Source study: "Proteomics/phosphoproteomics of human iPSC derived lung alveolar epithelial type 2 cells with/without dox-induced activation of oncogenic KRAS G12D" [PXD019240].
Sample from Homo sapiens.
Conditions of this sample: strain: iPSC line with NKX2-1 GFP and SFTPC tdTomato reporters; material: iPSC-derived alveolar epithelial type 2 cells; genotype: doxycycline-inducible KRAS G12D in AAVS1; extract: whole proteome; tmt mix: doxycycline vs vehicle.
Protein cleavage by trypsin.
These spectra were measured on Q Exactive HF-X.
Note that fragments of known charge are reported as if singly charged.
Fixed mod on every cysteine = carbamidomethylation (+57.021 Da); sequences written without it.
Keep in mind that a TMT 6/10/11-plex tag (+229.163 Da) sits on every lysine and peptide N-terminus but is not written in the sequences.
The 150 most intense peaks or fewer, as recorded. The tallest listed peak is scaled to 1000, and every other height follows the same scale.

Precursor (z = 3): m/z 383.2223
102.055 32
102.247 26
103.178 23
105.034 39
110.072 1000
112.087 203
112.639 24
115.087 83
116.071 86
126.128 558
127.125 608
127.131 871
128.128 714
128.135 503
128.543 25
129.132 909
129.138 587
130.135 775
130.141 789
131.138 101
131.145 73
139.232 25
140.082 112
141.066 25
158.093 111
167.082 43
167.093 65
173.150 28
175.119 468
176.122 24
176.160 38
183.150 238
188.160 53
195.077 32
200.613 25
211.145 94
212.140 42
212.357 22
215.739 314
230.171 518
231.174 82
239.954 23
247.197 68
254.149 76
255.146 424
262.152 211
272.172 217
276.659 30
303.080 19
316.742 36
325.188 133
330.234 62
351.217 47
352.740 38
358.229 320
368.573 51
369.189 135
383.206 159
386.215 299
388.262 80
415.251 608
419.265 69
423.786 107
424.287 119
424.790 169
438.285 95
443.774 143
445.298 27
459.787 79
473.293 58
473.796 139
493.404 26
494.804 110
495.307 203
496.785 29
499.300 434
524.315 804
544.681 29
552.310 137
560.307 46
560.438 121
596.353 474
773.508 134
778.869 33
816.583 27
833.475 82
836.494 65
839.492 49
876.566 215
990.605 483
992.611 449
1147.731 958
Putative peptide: QGHPLNPR - 0.99
Elemental formula: C47[13C]4H83N16[15N]O13 | Calculated mass: 1146.6461 Da | Bonds covered: 7 of 7 | From protein: Tonsoku-like protein (TONSL, Q96HA7) | Protein positions: 551-558 | Residues whose order the peaks leave open: none
Ion assignments: Imm-H 110.07; Imm-R-NH3 112.09; tag reporter 126.13; tag reporter 127.13; tag reporter 127.13; tag reporter 128.13; tag reporter 128.14; tag reporter 129.13; tag reporter 129.14; tag reporter 130.14; tag reporter 130.14; tag reporter 131.14; tag reporter 131.15; y1-NH3 158.09; y1 175.12; y1 13C 176.12; int. PL-CO 183.15; int. PL 211.15; cleaved tag 230.17; cleaved tag 13C 231.17; y2-NH3 255.15; y2 272.17; b3++ 276.66; b4++ 325.19; a1 330.23; b1 358.23; y3-NH3 369.19; y3 386.22; b2 415.25; y4 499.30; a3 524.32; b3 552.31; y5 596.35